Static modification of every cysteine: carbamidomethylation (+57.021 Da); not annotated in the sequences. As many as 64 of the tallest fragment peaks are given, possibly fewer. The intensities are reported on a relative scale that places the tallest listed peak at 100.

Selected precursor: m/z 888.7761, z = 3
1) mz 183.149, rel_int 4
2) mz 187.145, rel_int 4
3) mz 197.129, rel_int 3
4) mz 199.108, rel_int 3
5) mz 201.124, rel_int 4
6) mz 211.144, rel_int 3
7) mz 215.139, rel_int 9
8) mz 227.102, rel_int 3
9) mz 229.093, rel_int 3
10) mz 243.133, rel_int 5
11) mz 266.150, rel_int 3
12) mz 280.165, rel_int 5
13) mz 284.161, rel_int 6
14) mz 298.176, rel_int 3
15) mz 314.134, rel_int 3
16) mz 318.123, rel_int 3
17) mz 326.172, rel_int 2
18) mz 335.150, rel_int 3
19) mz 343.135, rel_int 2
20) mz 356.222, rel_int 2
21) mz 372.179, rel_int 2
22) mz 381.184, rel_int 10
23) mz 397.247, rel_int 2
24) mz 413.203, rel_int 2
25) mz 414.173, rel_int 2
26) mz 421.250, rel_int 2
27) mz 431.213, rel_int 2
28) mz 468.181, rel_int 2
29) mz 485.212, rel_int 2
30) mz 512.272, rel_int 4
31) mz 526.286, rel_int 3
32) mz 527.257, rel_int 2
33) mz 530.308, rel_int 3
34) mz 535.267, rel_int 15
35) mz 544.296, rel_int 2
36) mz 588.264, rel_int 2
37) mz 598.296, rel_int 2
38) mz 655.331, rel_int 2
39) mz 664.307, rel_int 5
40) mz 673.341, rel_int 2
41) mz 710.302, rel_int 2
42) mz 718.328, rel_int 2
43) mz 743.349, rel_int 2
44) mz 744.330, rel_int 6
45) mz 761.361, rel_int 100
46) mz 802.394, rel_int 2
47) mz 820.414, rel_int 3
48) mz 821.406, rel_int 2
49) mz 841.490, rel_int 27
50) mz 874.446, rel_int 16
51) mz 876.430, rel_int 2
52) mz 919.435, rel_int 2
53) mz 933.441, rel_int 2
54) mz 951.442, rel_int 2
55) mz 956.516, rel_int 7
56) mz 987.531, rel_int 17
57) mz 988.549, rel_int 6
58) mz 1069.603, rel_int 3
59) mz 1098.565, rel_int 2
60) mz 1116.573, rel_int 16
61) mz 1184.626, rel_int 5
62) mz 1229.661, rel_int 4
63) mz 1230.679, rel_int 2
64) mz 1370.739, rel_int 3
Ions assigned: 335.150: y2 +CR | 535.267: y4 +SL | 664.307: y5 +E | 761.361: y6 +P | 381.184: y6^2 | 874.446: y7 +I | 987.531: y8 +L | 1116.573: y9 +E | 1229.661: y10 +L | 215.139: b2 +LT | 544.296: b5 +SLE | 673.341: b6 +E | 820.414: b7 +F | 951.442: b8 +M | 318.123: y2-NH3 | 743.349: y6-H2O | 744.330: y6-NH3 | 372.179: y6-H2O^2 | 1098.565: y9-H2O | 197.129: b2-H2O | 284.161: b3-H2O | 397.247: b4-H2O | 526.286: b5-H2O | 655.331: b6-H2O | 802.394: b7-H2O | 933.441: b8-H2O | 187.145: a2 | 183.149: int. IP-CO | 199.108: int. PE-CO | 201.124: int. SL | 211.144: int. IP | 227.102: int. PE | 229.093: int. NN | 243.133: int. LE | 314.134: int. PES | 343.135: int. NNN | 414.173: int. ANNN | 431.213: int. TSLE
Leading candidate: LTSLEEFMAANNNLELIPESLCR 99%
Molecular formula: C114H186N30O39S2
Theoretical neutral mass: 2663.2935 Da
Error: +4.9 ppm
Matched intensity: 74%
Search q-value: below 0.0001
Taxon: Mus musculus
Measured neutral mass: 2663.306 Da
Residues the ladder does not order: L1-T2, S3-E5, A9-N13, S20-L21, C22-R23

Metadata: The sample under study is from Mus musculus. Sample conditions: genotype: wild type. Proteins were subjected to digestion with trypsin. Fragmented by HCD.